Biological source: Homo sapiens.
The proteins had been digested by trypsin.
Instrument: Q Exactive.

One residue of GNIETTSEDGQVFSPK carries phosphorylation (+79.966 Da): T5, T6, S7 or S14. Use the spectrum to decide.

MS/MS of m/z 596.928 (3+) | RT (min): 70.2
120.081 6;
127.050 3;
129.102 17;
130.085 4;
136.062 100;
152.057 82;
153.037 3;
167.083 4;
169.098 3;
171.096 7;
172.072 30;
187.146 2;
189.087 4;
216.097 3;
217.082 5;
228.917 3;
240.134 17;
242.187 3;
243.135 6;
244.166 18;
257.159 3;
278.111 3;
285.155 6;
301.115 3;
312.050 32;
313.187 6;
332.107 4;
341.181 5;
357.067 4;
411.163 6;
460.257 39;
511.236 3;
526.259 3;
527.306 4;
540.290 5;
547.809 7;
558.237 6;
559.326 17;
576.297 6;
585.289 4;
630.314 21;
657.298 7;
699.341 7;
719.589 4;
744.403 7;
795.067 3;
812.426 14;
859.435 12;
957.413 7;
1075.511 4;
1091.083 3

The assignment to S14 agrees with y3 at 411.163, y5 at 657.298 and y8 at 957.413, while the assignment to S7 does not. y3 at 411.163, y5 at 657.298 and y8 at 957.413 can be explained by S14 but not by T6. Evidence: y3 at 411.163, y5 at 657.298 and y8 at 957.413. Fits S14. Does not fit T5. It is on S14, making the peptide GNIETTSEDGQVFS[+79.9663]PK.

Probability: 99%
Marked peaks: 244.166 y2, 411.163 y3, 558.237 y4, 657.298 y5, 957.413 y8, 172.072 b2, 285.155 b3, 129.102 y1-H2O, 130.085 y1-NH3, 313.187 y3-H3PO4, 460.257 y4-H3PO4, 559.326 y5-H3PO4, 744.403 y7-H3PO4, 859.435 y8-H3PO4, 1075.511 y10-H3PO4, 257.159 a3, 301.115 int(DGQ), 332.107 int(SED), 120.081 immonium F